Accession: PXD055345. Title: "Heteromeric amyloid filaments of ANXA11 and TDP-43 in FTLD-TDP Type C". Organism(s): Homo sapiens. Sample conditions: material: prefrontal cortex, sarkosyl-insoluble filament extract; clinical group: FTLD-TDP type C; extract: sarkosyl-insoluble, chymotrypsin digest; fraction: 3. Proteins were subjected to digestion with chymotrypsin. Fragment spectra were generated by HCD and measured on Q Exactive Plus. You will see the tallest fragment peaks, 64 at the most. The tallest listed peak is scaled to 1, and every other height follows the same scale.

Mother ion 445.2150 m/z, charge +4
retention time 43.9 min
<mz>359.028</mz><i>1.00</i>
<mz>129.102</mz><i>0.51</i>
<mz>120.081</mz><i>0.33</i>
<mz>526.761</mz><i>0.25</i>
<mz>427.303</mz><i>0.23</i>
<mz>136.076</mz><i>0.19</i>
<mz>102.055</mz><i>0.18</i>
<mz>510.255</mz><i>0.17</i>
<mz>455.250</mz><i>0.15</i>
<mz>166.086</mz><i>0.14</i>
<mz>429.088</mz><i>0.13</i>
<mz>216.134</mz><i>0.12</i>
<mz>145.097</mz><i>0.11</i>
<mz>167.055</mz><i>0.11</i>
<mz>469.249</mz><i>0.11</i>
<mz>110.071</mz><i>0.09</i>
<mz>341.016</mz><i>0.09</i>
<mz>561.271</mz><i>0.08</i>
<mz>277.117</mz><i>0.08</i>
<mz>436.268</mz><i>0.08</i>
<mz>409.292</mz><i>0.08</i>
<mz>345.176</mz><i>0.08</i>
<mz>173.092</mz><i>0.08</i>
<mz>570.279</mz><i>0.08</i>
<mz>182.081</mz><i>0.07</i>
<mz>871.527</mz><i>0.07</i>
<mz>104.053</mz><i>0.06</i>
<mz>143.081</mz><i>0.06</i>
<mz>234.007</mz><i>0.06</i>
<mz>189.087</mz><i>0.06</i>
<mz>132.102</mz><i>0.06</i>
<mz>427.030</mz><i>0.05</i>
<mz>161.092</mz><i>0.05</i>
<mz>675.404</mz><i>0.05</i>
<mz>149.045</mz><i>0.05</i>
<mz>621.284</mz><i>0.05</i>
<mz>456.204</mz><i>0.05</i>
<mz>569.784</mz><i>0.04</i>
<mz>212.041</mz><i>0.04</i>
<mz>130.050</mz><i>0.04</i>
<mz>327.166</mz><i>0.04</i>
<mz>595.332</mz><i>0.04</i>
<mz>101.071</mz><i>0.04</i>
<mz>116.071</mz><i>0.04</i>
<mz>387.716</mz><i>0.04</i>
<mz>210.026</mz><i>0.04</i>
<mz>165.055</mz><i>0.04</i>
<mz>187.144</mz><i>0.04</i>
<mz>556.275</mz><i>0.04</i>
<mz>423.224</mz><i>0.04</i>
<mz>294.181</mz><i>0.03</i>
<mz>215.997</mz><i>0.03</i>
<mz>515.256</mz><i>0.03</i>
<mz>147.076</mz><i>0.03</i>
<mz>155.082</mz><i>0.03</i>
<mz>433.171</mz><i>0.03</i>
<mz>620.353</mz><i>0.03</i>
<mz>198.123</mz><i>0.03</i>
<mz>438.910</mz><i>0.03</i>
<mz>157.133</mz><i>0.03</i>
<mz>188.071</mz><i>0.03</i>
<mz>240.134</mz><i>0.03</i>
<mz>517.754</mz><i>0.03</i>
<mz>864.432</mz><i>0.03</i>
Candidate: STKRFPGYDSESKEF
Assignment confidence: 0.99
Molecular formula: C79H116N20O27
Calculated monoisotopic mass: 1776.8319 Da
Intensity explained: 33%
Cleavages seen: 9 of 14
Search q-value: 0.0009
From protein: Large ribosomal subunit protein uL18 (RPL5, P46777)
Taxon: Homo sapiens
Peptide ends: one end was not made by the enzyme
Stretches of unproven order: S1-T2, K3-F5, P6-G7, K13-E14
What each peak is: 120.081 = imm F, 526.761 = b9++, 136.076 = imm Y, 102.055 = imm E, 510.255 = y4, 166.086 = y1, 469.249 = b8++, 561.271 = b10-H2O++, 277.117 = y2-H2O, 345.176 = int. ESK, 570.279 = b10++, 189.087 = b2, 161.092 = a2, 621.284 = y5-H2O, 327.166 = int. ESK-H2O, 387.716 = b7++, 423.224 = y3, 433.171 = int. PGYD, 620.353 = b5, 517.754 = b9-H2O++